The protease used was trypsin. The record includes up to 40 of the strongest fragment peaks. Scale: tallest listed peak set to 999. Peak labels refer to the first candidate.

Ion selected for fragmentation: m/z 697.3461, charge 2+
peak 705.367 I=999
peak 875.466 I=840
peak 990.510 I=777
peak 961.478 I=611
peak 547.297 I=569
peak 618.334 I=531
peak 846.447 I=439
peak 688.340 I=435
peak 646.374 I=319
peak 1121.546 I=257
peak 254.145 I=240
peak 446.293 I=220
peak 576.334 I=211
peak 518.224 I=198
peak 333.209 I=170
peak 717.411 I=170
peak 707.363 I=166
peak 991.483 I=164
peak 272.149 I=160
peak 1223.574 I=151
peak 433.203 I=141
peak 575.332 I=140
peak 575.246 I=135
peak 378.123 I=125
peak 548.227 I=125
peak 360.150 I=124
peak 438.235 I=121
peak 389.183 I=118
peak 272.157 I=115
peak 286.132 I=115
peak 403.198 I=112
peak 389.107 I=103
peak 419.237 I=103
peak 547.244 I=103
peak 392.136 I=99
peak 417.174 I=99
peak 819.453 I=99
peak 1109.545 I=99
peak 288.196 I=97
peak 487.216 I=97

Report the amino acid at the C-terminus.
That is lysine (K).

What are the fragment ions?
y3 +VSK 333.209 | y4 +I 446.293 | y5 +E 575.332 | y6 +A 646.374 | y7 +A 717.411 | y8 +E 846.447 | y9 +D 961.478 | y11 +DF 1223.574 | b3 +GID 286.132 | b4 +F 433.203 | b5 +D 548.227 | prec-H2O^2 688.340 | internal DFD 378.123

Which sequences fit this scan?
GIDFDEAAEIVSK
Est. probability: 99%

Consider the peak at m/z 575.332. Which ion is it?
You are looking at y5 at m/z 575.332, which corresponds to the last 5 residues (EIVSK), charge 1+.

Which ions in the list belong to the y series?
y3, y4, y5, y6, y7, y8, y9 and y11.